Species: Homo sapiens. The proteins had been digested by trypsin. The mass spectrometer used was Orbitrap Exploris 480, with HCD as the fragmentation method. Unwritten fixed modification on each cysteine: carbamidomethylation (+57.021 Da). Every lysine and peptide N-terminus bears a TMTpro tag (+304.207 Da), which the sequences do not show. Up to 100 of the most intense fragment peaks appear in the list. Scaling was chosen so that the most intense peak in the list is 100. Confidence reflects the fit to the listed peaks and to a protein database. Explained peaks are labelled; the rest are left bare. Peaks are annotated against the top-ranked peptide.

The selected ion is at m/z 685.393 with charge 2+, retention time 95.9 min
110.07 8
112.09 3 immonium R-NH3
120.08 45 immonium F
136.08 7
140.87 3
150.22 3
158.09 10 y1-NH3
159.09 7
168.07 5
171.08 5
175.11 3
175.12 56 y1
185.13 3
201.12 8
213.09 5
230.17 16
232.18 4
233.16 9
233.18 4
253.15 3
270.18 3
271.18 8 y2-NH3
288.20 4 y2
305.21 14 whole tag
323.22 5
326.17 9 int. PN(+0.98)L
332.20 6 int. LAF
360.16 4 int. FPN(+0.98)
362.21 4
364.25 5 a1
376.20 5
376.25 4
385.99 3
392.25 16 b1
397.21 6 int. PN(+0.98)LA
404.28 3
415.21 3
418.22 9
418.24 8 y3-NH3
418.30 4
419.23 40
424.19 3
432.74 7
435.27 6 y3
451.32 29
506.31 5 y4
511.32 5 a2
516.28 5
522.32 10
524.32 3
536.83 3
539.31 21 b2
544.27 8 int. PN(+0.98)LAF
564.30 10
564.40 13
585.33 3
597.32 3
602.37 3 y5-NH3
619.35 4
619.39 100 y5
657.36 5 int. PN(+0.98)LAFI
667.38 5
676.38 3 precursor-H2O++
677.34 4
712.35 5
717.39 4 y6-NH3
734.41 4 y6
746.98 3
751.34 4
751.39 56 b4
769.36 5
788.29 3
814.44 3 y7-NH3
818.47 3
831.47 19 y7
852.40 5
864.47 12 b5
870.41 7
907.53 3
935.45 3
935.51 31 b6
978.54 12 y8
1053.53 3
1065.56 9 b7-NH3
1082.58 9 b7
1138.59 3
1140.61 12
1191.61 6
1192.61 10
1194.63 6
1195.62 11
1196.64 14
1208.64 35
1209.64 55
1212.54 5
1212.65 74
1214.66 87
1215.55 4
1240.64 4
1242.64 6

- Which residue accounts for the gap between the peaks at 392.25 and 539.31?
  The gap amounts to 147.06; the matching residue is phenylalanine (F) at residue mass 147.07.

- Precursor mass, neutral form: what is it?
  Taking the proton mass 1.00728 off the m/z and then multiplying by 2 gives 1368.771 Da.

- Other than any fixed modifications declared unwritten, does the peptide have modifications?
  Yes, specifically deamidation on N4.

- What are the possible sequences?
  SFPN(+0.98)LAFIR
Estimated confidence: 0.99